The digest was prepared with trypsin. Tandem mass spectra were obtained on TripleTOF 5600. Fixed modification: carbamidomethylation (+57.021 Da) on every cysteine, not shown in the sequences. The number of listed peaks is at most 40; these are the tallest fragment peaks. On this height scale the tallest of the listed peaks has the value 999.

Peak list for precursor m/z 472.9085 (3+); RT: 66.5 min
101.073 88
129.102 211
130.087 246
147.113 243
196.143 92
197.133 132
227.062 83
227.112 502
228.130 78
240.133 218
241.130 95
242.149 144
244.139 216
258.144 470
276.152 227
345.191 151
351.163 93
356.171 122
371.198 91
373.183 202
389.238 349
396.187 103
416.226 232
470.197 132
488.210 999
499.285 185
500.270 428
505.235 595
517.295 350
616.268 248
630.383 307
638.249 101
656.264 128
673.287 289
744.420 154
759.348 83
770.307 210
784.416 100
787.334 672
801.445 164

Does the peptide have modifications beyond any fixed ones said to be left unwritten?
No, there is none to report.

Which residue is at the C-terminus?
The residue is lysine (K).

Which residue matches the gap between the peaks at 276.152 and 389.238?
Gap of 113.086 observed, consistent with residue mass 113.084 for leucine or isoleucine (L/I).

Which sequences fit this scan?
1) SREDQGNIQIEK	99%

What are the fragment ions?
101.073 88 unknown
129.102 211 y1-H2O
130.087 246 y1-NH3
147.113 243 y1
196.143 92 unknown
197.133 132 unknown
227.062 83 unknown
227.112 502 b2-NH3
228.130 78 unknown
240.133 218 unknown
241.130 95 unknown
242.149 144 internal-IQ
244.139 216 b2
258.144 470 y2-H2O
276.152 227 y2
345.191 151 a3
351.163 93 unknown
356.171 122 unknown
371.198 91 unknown
373.183 202 b3
389.238 349 y3
396.187 103 unknown
416.226 232 unknown
470.197 132 b4-H2O
488.210 999 b4
499.285 185 y4-H2O
500.270 428 y4-NH3
505.235 595 unknown
517.295 350 y4
616.268 248 b5
630.383 307 y5
638.249 101 unknown
656.264 128 b6-NH3
673.287 289 b6
744.420 154 y6
759.348 83 unknown
770.307 210 b7-NH3
784.416 100 y7-NH3
787.334 672 b7
801.445 164 y7

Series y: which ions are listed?
y1, y2, y3, y4, y5, y6 and y7.

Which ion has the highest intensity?
m/z 488.210 corresponds to b4, i.e. the first 4 residues (SRED), charge 1+.

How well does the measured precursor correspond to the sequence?
Computed m/z 472.9074, giving +2.3 ppm error.